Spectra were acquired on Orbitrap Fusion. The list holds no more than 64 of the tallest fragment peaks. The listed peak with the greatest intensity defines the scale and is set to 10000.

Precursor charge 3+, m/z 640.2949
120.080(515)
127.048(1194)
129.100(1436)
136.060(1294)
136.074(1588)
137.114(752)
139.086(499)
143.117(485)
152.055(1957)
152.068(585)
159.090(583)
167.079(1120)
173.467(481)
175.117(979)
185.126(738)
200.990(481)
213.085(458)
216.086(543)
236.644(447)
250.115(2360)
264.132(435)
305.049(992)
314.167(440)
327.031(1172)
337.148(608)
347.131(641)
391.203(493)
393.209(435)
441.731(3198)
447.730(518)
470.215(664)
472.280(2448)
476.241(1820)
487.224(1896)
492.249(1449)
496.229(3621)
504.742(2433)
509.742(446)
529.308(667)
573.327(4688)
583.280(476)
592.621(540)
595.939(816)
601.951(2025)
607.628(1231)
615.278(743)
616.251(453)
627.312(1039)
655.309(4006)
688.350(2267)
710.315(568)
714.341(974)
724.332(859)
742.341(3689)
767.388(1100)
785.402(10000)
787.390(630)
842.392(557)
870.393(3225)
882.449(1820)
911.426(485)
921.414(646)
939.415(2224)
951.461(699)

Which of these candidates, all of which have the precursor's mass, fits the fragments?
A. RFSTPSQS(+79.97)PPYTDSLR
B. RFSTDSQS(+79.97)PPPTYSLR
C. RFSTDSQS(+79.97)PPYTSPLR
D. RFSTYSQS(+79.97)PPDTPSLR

It is D, RFSTYSQS(+79.97)PPDTPSLR. Matched b and y ions per candidate: 4 for A, 4 for B, 7 for C and 15 for D.

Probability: 99%
Assignments: y1 (175.117) | y4 (472.280) | y4²⁺ (236.644) | y5 (573.327) | y6 (688.350) | y7 (785.402) | y7²⁺ (393.209) | y8 (882.449) | y8²⁺ (441.731) | b3 (391.203) | b4 (492.249) | b5 (655.309) | b6 (742.341) | b7 (870.393) | b10²⁺ (616.251) | y7-H2O (767.388) | y9-H3PO4²⁺ (476.241) | b6-H2O (724.332) | b8-H3PO4 (939.415) | b8-H3PO4²⁺ (470.215) | a5 (627.312) | a6 (714.341) | a7 (842.392) | prec-H3PO4³⁺ (607.628) | internal-PD (213.085) | immonium F (120.080) | immonium Y (136.074)